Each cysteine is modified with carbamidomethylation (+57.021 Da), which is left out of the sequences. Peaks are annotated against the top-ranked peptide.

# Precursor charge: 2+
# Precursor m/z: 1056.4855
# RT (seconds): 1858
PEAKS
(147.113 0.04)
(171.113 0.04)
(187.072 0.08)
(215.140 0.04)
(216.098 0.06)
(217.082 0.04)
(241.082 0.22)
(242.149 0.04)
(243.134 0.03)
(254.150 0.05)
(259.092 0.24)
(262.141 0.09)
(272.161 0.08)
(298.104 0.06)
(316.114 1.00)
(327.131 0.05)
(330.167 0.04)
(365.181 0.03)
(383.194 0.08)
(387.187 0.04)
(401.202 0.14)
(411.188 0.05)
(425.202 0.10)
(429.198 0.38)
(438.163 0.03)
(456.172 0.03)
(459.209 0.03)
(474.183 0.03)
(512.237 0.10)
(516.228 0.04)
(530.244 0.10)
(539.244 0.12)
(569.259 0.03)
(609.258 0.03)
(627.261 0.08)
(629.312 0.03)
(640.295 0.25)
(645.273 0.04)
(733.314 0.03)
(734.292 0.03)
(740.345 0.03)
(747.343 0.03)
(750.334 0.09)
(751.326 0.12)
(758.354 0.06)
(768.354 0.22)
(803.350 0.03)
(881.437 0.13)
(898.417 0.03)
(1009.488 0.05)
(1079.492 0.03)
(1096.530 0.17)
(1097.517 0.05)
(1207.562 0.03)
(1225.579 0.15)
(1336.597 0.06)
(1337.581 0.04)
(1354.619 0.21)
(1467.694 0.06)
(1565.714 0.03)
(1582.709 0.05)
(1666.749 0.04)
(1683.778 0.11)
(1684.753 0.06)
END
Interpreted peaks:
147.113	y1+ +K
262.141	y2+ +D
425.202	y3+ +Y
539.244	y4+ +N
640.295	y5+ +T
768.354	y6+ +Q
881.437	y7+ +I
1009.488	y8+ +Q
1096.530	y9+ +S
1225.579	y10+ +E
1354.619	y11+ +E
1467.694	y12+ +I
1582.709	y13+ +D
1683.778	y14+ +T
259.092	b2+ +[+42.0106]-SE
316.114	b3+ +G
429.198	b4+ +I
530.244	b5+ +T
645.273	b6+ +D
758.354	b7+ +I
750.334	y6-H2O+
751.326	y6-NH3+
1079.492	y9-NH3+
1207.562	y10-H2O+
1336.597	y11-H2O+
1337.581	y11-NH3+
1565.714	y13-NH3+
1666.749	y14-NH3+
241.082	b2-H2O+
298.104	b3-H2O+
411.188	b4-H2O+
512.237	b5-H2O+
627.261	b6-H2O+
740.345	b7-H2O+
401.202	a4+
171.113	int GI
187.072	int EG
215.140	int IT
216.098	int SQ
217.082	int TD
242.149	int QI
243.134	int IE
254.150	int GIT-H2O
272.161	int GIT
330.167	int ITD
387.187	int GITD
459.209	int TDIE
474.183	int EESQ
Candidate: [+42.0106]-SEGITDIEESQIQTNYDK
ID confidence: high
Other candidates: none found
Calculated mass: 2110.9542 Da; Intensity explained: 90%; Source protein: ATP-dependent RNA helicase eIF4A (TIF1, P10081); Protein's organism: Saccharomyces cerevisiae; Measured neutral mass: 2110.956 Da

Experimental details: The origin of the sample is Saccharomyces cerevisiae. Sample details: strain: BY4741; material: anti-HA immunoprecipitate of cell lysate; genotype: rub1 deletion expressing HA-tagged P. falciparum NEDD8; treatment: anti-HA immunoprecipitation; medium: YPD; extract: in-gel tryptic digest. Enzymatic digestion was performed using trypsin. Run on Q Exactive HF, fragmented with HCD.